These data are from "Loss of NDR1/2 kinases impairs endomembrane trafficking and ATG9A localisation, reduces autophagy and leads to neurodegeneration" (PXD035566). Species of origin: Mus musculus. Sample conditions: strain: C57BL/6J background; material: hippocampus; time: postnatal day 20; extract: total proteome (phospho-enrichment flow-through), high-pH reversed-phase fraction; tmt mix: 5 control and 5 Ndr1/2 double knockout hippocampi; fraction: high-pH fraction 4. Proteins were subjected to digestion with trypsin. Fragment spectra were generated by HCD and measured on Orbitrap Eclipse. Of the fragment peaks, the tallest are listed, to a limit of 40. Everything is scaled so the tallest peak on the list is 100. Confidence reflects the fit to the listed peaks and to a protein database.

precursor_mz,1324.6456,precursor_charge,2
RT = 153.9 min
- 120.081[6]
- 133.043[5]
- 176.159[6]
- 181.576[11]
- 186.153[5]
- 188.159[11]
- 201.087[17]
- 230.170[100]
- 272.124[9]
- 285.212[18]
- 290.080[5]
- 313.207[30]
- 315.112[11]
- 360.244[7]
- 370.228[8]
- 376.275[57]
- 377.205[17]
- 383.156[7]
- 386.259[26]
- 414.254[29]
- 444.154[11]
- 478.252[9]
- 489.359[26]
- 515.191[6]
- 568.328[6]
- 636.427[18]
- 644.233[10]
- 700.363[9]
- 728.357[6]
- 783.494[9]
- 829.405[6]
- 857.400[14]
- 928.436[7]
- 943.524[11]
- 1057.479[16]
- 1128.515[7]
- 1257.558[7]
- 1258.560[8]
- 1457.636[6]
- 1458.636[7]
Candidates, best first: {"[+229.1629]-M[+15.9949]TPGC[+57.0215]EAEAEAEALC[+57.0215]FFIK[+229.1629]": 0.90}
Modifications: a TMT 6/10/11-plex tag on the N-terminus, oxidation on M1, carbamidomethylation on C5, carbamidomethylation on C15 and a TMT 6/10/11-plex tag on K19 | Error: +1.1 ppm | Intensity explained: 72% | Cleavages seen: 7 of 18 | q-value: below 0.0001 | Protein's organism: Mus musculus
Assignments:
m/z 230.170: tag ion
m/z 376.275: y1
m/z 414.254: b2-CH4SO
m/z 489.359: y2
m/z 636.427: y3
m/z 377.205: b1
m/z 1057.479: b8-CH4SO
m/z 857.400: b6-CH4SO
m/z 444.154: internal PGC[+57.0215]E
m/z 943.524: y5
m/z 315.112: internal PGC[+57.0215]
m/z 644.233: internal PGC[+57.0215]EAE
m/z 272.124: internal AEA
m/z 783.494: y4
m/z 478.252: b2
m/z 1258.560: b10-CH4SO isotope
m/z 1458.636: b12-CH4SO isotope
m/z 1257.558: b10-CH4SO
m/z 928.436: b7-CH4SO
m/z 1128.515: b9-CH4SO
m/z 728.357: b5-CH4SO
m/z 515.191: internal PGC[+57.0215]EA
m/z 1457.636: b12-CH4SO
m/z 120.081: Imm-F
m/z 568.328: b4-CH4SO
m/z 133.043: Imm-C(cam)